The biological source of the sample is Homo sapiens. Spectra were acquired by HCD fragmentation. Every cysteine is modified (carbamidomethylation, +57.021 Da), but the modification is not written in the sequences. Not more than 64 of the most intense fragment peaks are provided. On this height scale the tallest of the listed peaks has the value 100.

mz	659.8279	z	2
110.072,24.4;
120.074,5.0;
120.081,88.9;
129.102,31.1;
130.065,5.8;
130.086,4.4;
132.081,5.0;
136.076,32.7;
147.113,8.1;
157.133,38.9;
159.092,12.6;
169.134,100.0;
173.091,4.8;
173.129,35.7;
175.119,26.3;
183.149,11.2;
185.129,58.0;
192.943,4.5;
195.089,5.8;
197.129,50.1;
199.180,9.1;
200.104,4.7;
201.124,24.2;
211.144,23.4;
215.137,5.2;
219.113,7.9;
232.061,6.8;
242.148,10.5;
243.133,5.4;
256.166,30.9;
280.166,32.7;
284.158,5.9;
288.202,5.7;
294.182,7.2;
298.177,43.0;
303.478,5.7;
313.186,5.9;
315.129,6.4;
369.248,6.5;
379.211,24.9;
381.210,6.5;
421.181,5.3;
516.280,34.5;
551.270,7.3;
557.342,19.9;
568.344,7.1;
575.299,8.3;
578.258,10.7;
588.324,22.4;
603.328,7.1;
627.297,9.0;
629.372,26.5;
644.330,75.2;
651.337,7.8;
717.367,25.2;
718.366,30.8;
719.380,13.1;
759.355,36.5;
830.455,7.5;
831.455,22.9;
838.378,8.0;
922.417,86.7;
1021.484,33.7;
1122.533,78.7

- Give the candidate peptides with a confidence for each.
  - PVTVYDQHGFR (confidence 99%)

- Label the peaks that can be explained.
  y1 (175.119); y3 (379.211); y5 (644.330); y6 (759.355); y7 (922.417); y8 (1021.484); y9 (1122.533); b2 (197.129); b3 (298.177); y5-NH3 (627.297); b3-H2O (280.166); a2 (169.134); internal VT-CO (173.129); internal HG (195.089); internal VT (201.124); imm(H) (110.072); imm(F) (120.081); imm(Y) (136.076)